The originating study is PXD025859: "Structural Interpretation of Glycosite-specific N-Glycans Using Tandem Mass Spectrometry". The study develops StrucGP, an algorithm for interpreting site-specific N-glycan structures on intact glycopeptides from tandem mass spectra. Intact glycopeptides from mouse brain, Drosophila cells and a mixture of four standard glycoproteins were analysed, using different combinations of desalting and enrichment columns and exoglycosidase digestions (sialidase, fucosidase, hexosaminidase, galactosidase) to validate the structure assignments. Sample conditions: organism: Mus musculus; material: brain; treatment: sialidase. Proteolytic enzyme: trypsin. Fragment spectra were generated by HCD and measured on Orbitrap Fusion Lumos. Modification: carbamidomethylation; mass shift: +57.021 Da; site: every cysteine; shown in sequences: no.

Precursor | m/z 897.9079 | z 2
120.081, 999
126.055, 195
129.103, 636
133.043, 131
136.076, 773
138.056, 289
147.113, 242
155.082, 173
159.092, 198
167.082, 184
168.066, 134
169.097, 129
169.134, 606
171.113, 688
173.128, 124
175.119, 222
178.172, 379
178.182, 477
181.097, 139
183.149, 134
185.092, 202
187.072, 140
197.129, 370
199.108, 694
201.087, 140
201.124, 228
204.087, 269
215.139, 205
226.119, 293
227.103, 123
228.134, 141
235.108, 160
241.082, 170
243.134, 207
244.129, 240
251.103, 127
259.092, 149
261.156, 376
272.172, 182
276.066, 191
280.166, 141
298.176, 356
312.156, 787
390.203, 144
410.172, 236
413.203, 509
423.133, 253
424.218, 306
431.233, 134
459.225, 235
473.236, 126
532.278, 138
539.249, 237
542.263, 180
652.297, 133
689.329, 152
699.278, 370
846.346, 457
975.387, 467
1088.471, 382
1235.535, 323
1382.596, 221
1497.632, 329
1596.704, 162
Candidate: TPVDFFLEFCDYNK
Conf.: 0.99
Theoretical neutral mass: 1793.7971 Da; Protein: Fascin (Fscn1, Q61553); Specificity: one end was not made by the enzyme; Residues the ladder does not order: T1-P2
Marked peaks: [(120.081, "imm. F"), (129.103, "y1-H2O"), (133.043, "imm. C(cam)"), (136.076, "imm. Y"), (147.113, "y1"), (169.134, "int(PV-CO)"), (171.113, "a2"), (181.097, "b2-H2O"), (197.129, "int(PV)"), (199.108, "b2"), (215.139, "int(LE-CO)"), (243.134, "int(LE)"), (244.129, "y2-NH3"), (261.156, "y2"), (276.066, "int(CD)"), (280.166, "b3-H2O"), (298.176, "b3"), (312.156, "int(PVD)"), (390.203, "int(FLE)"), (410.172, "int(DFF)"), (413.203, "b4"), (423.133, "int(FCD)"), (424.218, "y3"), (459.225, "int(PVDF)"), (539.249, "y4"), (542.263, "b5-H2O"), (689.329, "b6-H2O"), (699.278, "y5"), (846.346, "y6"), (975.387, "y7"), (1088.471, "y8"), (1235.535, "y9"), (1497.632, "y11"), (1596.704, "y12")]